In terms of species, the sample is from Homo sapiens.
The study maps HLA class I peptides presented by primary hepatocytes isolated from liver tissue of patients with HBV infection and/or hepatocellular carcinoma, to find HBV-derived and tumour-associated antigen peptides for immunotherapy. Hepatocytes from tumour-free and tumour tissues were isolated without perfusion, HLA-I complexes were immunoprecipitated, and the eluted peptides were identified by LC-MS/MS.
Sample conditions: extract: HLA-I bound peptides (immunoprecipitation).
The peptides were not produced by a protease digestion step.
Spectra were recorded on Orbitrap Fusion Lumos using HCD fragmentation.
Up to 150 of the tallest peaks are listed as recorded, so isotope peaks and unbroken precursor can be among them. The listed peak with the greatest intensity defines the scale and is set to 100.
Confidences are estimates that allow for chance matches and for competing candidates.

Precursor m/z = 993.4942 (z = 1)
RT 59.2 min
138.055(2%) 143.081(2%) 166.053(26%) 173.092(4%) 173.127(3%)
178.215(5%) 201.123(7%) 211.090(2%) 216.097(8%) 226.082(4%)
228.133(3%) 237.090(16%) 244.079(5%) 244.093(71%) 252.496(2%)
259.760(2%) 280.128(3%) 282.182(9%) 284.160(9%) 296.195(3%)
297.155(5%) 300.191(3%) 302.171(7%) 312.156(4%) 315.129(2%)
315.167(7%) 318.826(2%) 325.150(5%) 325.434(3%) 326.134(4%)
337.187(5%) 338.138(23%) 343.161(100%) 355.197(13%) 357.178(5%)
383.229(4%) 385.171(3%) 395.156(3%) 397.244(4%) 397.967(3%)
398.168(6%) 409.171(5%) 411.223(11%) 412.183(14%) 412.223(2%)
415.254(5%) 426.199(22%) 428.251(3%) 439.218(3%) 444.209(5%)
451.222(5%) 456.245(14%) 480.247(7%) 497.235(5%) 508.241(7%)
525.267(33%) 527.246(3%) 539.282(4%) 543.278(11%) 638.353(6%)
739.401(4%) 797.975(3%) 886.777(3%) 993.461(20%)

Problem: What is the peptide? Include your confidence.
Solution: NEVLSITAM[Oxidation] - very strong

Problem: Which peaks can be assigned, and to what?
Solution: 166.053 (y1), 173.092 (y2-CH4SO), 173.127 (internal LS-CO), 201.123 (internal LS), 216.097 (a2), 237.090 (y2), 244.093 (b2), 282.182 (internal VLS-H2O), 284.160 (internal SIT-H2O), 300.191 (internal VLS), 302.171 (internal SIT), 315.167 (a3), 338.138 (y3), 343.161 (b3), 415.254 (internal LSIT), 428.251 (a4), 439.218 (b4-NH3), 451.222 (y4), 456.245 (b4), 525.267 (b5-H2O), 543.278 (b5), 638.353 (b6-H2O), 739.401 (b7-H2O)

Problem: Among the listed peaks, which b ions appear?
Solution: b2, b3, b4 and b5.